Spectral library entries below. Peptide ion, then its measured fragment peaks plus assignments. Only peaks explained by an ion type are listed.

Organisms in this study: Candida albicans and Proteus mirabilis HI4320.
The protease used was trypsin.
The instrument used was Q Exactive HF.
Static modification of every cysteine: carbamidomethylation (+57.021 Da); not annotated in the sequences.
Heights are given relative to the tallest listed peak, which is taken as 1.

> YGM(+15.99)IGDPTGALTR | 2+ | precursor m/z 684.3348
136.075 ... 0.236 (imm Y)
175.119 ... 0.095 (y1)
193.097 ... 0.028 (a2)
205.064 ... 0.105 (internal GM(+15.99))
221.092 ... 0.151 (b2)
233.131 ... 0.093 (internal M(+15.99)I-CO)
261.126 ... 0.023 (internal M(+15.99)I)
276.165 ... 0.031 (y2)
304.129 ... 0.114 (b3-CH4SO)
318.148 ... 0.024 (internal GM(+15.99)I)
327.166 ... 0.044 (internal PTGA)
368.127 ... 0.267 (b3)
440.250 ... 0.024 (internal PTGAL)
474.235 ... 0.030 (b5-CH4SO)
517.307 ... 0.054 (y5)
589.261 ... 0.025 (b6-CH4SO)
618.352 ... 0.031 (y6)
697.398 ... 0.039 (y7-H2O)
715.408 ... 1.000 (y7)
830.431 ... 0.059 (y8)
887.456 ... 0.224 (y9)
1000.547 ... 0.082 (y10)
Probability: 0.99